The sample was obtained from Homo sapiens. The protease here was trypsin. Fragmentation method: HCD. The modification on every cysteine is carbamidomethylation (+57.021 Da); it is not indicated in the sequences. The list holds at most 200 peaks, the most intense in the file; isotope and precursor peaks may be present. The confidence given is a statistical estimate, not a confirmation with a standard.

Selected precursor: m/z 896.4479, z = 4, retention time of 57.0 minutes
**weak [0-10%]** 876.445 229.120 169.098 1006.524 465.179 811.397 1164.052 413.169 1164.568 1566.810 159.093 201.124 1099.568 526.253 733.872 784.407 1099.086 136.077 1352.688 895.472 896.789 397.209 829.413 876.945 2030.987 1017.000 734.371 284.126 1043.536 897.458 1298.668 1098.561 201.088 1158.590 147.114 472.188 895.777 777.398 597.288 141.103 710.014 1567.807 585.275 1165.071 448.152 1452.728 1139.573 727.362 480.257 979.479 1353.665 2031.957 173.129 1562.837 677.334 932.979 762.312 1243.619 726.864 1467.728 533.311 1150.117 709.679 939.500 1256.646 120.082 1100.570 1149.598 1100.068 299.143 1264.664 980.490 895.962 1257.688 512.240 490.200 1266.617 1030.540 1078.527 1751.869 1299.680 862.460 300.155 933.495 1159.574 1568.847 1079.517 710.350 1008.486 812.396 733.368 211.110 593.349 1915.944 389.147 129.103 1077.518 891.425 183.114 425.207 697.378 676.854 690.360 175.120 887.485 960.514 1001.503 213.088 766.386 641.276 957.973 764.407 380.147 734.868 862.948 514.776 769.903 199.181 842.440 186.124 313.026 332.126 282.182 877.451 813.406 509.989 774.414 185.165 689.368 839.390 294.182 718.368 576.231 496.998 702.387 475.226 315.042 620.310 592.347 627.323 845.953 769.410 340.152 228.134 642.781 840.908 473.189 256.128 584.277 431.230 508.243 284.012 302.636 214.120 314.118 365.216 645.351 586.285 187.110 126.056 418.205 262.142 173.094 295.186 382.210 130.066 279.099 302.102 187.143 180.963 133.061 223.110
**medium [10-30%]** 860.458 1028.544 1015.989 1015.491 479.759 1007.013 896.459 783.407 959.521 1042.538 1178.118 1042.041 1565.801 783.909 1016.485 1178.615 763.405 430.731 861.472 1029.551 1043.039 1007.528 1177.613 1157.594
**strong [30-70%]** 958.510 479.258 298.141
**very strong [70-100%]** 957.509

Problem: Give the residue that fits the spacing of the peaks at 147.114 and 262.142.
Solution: The two peaks differ by 115.028; this matches aspartate (D), residue mass 115.027.

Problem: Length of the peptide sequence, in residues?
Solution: 31 residues in total.

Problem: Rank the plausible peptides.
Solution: ISVDDALQHPYINVWYDPAEVEAPPPQIYDK
Estimated confidence: 0.98
Other candidates: none

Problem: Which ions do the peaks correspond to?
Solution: 129.103 is y1-H2O; 136.077 is immonium Y; 141.103 is internal-PA-CO; 147.114 is y1; 159.093 is immonium W; 169.098 is internal-PA; 173.094 is internal-AE-CO; 173.129 is a2; 183.114 is b2-H2O; 186.124 is internal-NV-CO; 187.110 is internal-SV; 201.088 is internal-AE; 201.124 is b2; 211.110 is internal-EV-H2O; 213.088 is internal-DP; 214.120 is internal-NV; 228.134 is internal-IN; 229.120 is internal-EV; 262.142 is y2; 279.099 is internal-YD; 282.182 is b3-H2O; 284.126 is internal-DPA; 298.141 is internal-PAE; 299.143 is internal-PAE 13C; 300.155 is internal-DAL; 302.102 is internal-DDA; 382.210 is y6²⁺; 397.209 is b4-H2O; 413.169 is internal-DPAE; 425.207 is y3; 430.731 is y7²⁺; 431.230 is y7²⁺ 13C; 465.179 is internal-WYD; 479.258 is y8²⁺; 479.759 is y8²⁺ 13C; 480.257 is y8²⁺ 13C2; 512.240 is b5-H2O; 514.776 is y9²⁺; 526.253 is internal-PAEVE; 533.311 is internal-PPPQI; 597.288 is internal-PAEVEA; 620.310 is b11²⁺; 676.854 is b12²⁺; 733.872 is b13²⁺; 734.371 is b13²⁺ 13C; 734.868 is b13²⁺ 13C2; 763.405 is y6; 764.407 is y6 13C; 777.398 is y14²⁺; 783.407 is b14²⁺; 783.909 is b14²⁺ 13C; 784.407 is b14²⁺ 13C2; 842.440 is b8; 860.458 is y7; 876.445 is b15²⁺; 876.945 is b15²⁺ 13C; 877.451 is b15²⁺ 13C2; 939.500 is y8-H2O; 957.509 is y8; 957.973 is b16²⁺; 958.510 is y8 13C; 959.521 is y8 13C2; 979.479 is b9; 980.490 is b9 13C; 1015.491 is b17²⁺; 1015.989 is b17²⁺ 13C; 1016.485 is b17²⁺ 13C2; 1028.544 is y9; 1029.551 is y9 13C; 1139.573 is y10-H2O; 1157.594 is y10; 1158.590 is y10 13C; 1164.052 is b20²⁺; 1256.646 is y11; 1352.688 is b12; 1565.801 is b14; 1566.810 is b14 13C; 1567.807 is b14 13C2; 1751.869 is b15

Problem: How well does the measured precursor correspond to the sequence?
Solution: Calc. m/z 896.4411, error +7.5 ppm.

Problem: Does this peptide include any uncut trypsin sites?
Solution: There are none.